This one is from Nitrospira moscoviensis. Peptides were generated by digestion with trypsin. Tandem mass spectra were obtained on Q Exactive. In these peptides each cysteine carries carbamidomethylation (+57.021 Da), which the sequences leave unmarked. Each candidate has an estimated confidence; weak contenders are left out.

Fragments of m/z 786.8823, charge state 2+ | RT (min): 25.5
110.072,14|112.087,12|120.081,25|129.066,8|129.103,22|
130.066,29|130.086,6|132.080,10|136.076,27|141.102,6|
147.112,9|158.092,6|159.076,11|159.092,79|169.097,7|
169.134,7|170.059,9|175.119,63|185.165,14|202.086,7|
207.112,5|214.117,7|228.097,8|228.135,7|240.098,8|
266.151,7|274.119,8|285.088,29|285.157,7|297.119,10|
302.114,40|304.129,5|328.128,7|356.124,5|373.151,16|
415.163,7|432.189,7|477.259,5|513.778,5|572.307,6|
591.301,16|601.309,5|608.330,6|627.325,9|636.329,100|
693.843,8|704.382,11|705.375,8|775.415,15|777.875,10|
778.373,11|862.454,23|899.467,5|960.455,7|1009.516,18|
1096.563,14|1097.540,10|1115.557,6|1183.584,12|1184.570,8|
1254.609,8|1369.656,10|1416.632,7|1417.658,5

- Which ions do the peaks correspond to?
  112.087 -> imm(R-NH3), 120.081 -> imm(F), 136.076 -> imm(Y), 158.092 -> y1-NH3, 159.076 -> internal AS, 159.092 -> imm(W), 175.119 -> y1, 228.135 -> internal IN, 274.119 -> a2, 302.114 -> b2, 373.151 -> b3, 477.259 -> y3-NH3, 513.778 -> y8++, 591.301 -> y4-NH3, 608.330 -> y4, 627.325 -> y11-H2O++, 636.329 -> y11++, 693.843 -> y12++, 704.382 -> y5-NH3, 775.415 -> y6-NH3, 777.875 -> p-H2O++, 778.373 -> p-NH3++, 862.454 -> y7-NH3, 1009.516 -> y8-NH3, 1096.563 -> y9-NH3, 1183.584 -> y10-NH3, 1369.656 -> y12-NH3

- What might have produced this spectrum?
  WDASSFSAINYRR 0.99

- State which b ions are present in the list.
  b2 and b3.

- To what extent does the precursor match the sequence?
  The calculated m/z equals 786.8813; accordingly, the error equals +1.2 ppm.

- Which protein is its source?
  Putative Vitamin B12 transporter BtuB (NITMOv2_1830, A0A0K2GBC1), residues 209 to 221.

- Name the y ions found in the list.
  y1, y4, y8, y11 and y12.